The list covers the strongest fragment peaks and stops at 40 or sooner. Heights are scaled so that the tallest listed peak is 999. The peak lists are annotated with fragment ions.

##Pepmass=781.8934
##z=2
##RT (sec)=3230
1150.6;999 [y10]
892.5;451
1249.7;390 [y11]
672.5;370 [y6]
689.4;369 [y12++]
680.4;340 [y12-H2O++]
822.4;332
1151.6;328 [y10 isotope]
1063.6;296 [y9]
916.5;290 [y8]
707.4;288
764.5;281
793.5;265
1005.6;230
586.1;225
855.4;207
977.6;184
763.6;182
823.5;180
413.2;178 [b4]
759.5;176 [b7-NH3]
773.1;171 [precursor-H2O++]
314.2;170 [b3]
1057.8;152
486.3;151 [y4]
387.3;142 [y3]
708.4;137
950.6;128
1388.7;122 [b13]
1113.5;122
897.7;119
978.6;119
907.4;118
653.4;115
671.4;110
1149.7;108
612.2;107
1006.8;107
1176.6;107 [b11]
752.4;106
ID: NAQVSFEN[Deamidated]GEVLVR
Reliability: secure, 98%
PTMs: deamidation on N8 | Calculated mass: 1561.7736 Da | Mass error: -0.9 ppm | Protein match: Long-chain acyl-CoA synthetase (SAMN02745229_02182, A0A1M5ZE16) | Protein positions: 403-416 | Taxon: Butyrivibrio fibrisolvens | Measured neutral mass: 1561.772 Da

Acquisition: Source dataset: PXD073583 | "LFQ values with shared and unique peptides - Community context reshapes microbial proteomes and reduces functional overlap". Conditions of this sample: medium: YCFA medium. Digestion was done with trypsin. Fragmentation was carried out by CID. Fragments were measured at unit resolution, so match them within 0.5 m/z.